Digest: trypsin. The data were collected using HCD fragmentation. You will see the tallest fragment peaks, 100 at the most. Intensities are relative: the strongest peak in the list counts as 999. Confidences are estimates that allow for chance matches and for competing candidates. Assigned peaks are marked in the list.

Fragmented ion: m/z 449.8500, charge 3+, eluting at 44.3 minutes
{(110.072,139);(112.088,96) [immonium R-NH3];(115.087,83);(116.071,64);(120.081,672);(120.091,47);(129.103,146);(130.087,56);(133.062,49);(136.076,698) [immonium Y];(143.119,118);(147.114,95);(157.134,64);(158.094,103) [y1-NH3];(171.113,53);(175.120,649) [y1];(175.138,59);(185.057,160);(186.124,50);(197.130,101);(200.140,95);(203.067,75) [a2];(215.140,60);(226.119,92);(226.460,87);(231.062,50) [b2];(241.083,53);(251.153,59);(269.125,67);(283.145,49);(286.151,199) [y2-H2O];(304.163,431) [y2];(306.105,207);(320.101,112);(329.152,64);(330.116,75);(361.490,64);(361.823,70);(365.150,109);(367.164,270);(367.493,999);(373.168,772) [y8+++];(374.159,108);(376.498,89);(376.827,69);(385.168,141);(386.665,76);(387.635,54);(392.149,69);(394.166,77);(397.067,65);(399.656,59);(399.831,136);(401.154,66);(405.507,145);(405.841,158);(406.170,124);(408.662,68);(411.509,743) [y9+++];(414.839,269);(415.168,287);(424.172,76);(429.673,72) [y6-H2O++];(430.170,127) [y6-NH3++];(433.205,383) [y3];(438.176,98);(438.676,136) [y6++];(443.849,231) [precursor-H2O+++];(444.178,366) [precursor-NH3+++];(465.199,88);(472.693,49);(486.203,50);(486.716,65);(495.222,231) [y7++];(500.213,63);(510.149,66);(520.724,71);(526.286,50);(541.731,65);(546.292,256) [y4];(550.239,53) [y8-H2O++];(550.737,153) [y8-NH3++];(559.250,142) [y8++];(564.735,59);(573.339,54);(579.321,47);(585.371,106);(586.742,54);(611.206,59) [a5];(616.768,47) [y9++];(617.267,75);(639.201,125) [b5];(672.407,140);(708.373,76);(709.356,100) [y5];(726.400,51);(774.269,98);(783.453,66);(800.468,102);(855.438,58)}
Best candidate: DDQLEYLEER and a calcium ion in place of two protons (+37.947 Da), position not fixed by the fragments (fairly high, 90%)
Neutral mass: 1346.528 Da